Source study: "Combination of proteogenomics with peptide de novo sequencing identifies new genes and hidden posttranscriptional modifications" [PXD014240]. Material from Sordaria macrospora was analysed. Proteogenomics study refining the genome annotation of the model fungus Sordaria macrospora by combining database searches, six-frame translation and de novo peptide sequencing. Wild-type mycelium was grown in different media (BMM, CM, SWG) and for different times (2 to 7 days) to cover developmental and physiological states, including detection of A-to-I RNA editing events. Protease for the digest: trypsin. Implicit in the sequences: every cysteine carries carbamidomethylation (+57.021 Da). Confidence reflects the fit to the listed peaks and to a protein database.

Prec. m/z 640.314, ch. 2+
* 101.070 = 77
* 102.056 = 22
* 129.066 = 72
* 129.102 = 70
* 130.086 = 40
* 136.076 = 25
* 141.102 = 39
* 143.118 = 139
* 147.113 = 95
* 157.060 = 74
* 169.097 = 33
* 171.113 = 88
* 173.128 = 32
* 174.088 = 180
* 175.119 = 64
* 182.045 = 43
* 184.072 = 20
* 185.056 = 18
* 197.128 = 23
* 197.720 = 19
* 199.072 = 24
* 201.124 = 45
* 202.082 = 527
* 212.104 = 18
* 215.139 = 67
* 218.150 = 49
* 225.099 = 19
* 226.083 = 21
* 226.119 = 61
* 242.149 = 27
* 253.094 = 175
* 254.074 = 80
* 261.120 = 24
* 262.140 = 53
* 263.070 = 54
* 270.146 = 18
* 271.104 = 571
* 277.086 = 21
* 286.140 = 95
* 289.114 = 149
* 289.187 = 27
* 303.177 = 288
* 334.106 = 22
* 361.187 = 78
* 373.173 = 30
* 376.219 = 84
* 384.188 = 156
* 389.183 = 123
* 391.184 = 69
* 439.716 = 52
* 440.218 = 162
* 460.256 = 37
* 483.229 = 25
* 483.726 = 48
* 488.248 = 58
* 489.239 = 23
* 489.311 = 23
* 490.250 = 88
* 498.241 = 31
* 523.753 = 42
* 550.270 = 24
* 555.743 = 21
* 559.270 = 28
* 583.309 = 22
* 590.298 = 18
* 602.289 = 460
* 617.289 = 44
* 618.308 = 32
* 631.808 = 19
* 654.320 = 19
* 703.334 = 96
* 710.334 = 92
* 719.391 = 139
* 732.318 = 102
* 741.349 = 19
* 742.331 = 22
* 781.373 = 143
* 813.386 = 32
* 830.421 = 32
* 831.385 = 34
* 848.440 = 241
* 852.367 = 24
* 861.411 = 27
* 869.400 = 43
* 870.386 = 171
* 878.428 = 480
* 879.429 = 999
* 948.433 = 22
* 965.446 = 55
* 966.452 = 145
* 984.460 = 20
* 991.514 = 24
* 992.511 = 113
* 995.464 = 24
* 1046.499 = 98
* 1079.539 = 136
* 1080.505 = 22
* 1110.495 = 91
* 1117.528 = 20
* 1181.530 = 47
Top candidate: NSSLPAGYVEDK [high, 99%]
Modified residues: none
Chemical formula: C55H86N14O21
Intensity explained: 36%
Bonds covered: 9 of 11
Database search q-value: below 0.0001
Protein's organism: Sordaria macrospora
Order not shown by the fragments: N1-S2, G7-Y8
Fragment ions: imm(E) = 102.056; y1-H2O+ = 129.102; y1-NH3+ = 130.086; imm(Y) = 136.076; y1+ = 147.113; a2+ = 174.088; b2-H2O+ = 184.072; b2-NH3+ = 185.056; b2+ = 202.082; internal PAG = 226.119; a3+ = 261.120; y2+ = 262.140; b3-H2O+ = 271.104; b3+ = 289.114; y3-H2O+ = 373.173; b4-H2O+ = 384.188; internal PAGY = 389.183; y3+ = 391.184; y8++ = 439.716; internal PAGYV = 488.248; y4+ = 490.250; internal PAGYVE = 617.289; y6+ = 710.334; y7+ = 781.373; y8+ = 878.428; y9+ = 991.514